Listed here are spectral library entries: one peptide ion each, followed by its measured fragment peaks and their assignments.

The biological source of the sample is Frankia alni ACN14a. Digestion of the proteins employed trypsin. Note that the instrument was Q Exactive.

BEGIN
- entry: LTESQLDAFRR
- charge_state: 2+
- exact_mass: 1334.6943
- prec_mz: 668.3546
112.0874 <193> immonium R-17
120.0807 <116> immonium F
136.0757 <169>
175.1192 <999> y1
187.1444 <276> a2
197.1280 <263> b2-18
215.1393 <252> b2
247.1076 <314>
265.1184 <684>
275.1657 <254>
293.1143 <228>
326.1713 <172> b3-18
331.2104 <144>
359.0289 <221>
496.7667 <784> y8(2+)
531.2587 <126>
532.2982 <192> y4-17
549.3261 <896> y4
561.2870 <214> y9(2+)
566.7879 <357>
611.8132 <284> y10(2+)
622.3051 <144>
630.8184 <421>
646.3416 <228> y5-18
647.3287 <300> y5-17
659.3501 <496> p-18(2+)
659.8489 <499> p-18(2+) 13C
660.3418 <125>
704.3517 <326>
747.8685 <654>
748.3694 <657>
760.4124 <209> y6-17
787.3812 <181> b7
805.3826 <864>
854.9142 <350>
855.4195 <486>
975.4965 <258> y8-17
1104.5485 <166> y9-17
1161.5940 <238> b10
1179.5950 <222>
END
Est. probability: 99%